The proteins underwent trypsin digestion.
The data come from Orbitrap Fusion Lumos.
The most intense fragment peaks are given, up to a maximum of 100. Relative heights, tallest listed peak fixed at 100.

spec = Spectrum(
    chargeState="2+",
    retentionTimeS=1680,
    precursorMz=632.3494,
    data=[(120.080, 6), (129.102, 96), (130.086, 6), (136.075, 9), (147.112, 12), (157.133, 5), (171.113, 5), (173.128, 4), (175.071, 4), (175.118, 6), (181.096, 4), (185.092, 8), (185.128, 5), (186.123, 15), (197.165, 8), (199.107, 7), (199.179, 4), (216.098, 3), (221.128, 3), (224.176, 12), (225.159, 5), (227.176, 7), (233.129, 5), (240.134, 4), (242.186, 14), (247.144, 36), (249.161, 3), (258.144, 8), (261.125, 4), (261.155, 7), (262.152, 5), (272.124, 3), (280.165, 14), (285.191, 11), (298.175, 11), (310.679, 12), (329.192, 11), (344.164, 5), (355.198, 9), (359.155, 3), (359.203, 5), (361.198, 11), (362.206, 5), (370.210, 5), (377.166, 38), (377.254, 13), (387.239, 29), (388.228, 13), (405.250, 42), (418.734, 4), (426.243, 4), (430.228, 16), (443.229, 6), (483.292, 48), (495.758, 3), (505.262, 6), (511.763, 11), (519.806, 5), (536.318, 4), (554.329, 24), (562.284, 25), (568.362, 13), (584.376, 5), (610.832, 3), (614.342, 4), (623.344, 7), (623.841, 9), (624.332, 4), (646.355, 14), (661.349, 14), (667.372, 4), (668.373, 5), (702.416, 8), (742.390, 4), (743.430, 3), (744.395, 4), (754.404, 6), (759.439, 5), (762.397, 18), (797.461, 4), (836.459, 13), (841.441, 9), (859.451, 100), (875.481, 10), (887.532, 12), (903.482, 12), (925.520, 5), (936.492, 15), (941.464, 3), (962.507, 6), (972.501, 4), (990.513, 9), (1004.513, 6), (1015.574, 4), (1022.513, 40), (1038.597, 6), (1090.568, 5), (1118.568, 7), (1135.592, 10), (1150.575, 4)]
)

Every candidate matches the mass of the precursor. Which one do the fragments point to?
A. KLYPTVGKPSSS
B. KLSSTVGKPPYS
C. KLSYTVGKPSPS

Answer: A (KLYPTVGKPSSS).

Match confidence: very strong
Peaks accounted for:
  377.166 y4+
  505.262 y5+
  562.284 y6+
  661.349 y7+
  762.397 y8+
  859.451 y9+
  430.228 y9++
  1022.513 y10+
  511.763 y10++
  1135.592 y11+
  242.186 b2+
  405.250 b3+
  702.416 b6+
  759.439 b7+
  887.532 b8+
  536.318 b10++
  175.071 y2-H2O+
  359.155 y4-H2O+
  841.441 y9-H2O+
  1118.568 y11-NH3+
  224.176 b2-H2O+
  225.159 b2-NH3+
  387.239 b3-H2O+
  377.254 a3+
  623.344 prec-H2O++
  623.841 prec-NH3++
  171.113 int. PT-CO
  181.096 int. PT-H2O
  185.092 int. PS
  186.123 int. GK
  199.107 int. PT
  233.129 int. YP-CO
  240.134 int. TVG-H2O
  258.144 int. TVG
  261.125 int. YP
  272.124 int. PSS
  280.165 int. PTV-H2O
  285.191 int. VGK
  298.175 int. PTV
  355.198 int. PTVG
  370.210 int. GKPS
  483.292 int. PTVGK
  136.075 imm. Y